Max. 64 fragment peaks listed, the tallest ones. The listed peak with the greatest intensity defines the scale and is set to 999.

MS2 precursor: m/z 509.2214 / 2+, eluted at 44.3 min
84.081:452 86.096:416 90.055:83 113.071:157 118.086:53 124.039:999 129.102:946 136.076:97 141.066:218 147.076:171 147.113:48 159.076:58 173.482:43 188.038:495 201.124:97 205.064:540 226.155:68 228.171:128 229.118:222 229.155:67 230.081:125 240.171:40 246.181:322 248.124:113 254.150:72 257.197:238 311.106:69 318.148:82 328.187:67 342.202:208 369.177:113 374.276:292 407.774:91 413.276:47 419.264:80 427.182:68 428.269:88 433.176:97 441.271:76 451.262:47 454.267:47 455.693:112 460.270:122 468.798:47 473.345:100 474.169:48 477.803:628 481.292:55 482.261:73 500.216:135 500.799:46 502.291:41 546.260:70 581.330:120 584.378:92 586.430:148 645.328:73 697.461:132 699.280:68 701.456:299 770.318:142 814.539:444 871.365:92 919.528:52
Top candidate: YM(+15.99)YPAGATGA (0.90)
PTMs: oxidation on M2 | Formula: C45H64N10O15S | Theoretical neutral mass: 1016.4273 Da | Precursor mass error: +0.9 ppm | Intensity explained: 9% | Bonds covered: 6 of 9 | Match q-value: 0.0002 | Observed mass: 1016.428 Da
Peak identities: 90.055 [y1 +A], 147.076 [y2 +G], 248.124 [y3 +T], 311.106 [b2 +YM(+15.99)], 474.169 [b3 +Y], 699.280 [b6 +PAG], 770.318 [b7 +A], 871.365 [b8 +T], 500.216 [precursor-H2O++], 136.076 [immonium Y]
Probably mixed in: GM(+15.99)LDLVKKV (2+, m/z 509.80): 118.086 [y1], 205.064 [b2], 246.181 [y2], 318.148 [b3], 374.276 [y3], 433.176 [b4], 473.345 [y4], 546.260 [b5], 586.430 [y5], 645.328 [b6], 701.456 [y6], 814.539 [y7]

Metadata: Sample organism: Homo sapiens. Experimental condition: run type: fraction series; strain: SK-N-MC expressing HLA-A*02:01; material: cells; health: Ewing sarcoma; treatment: interferon gamma; dose: 100 IU/mL; time: 24 h; extract: HLA class I peptides (bb7.2 immunoprecipitation); fraction: 3. Digestion: none; peptides measured without protease treatment. Data were collected with HCD fragmentation on Orbitrap Fusion.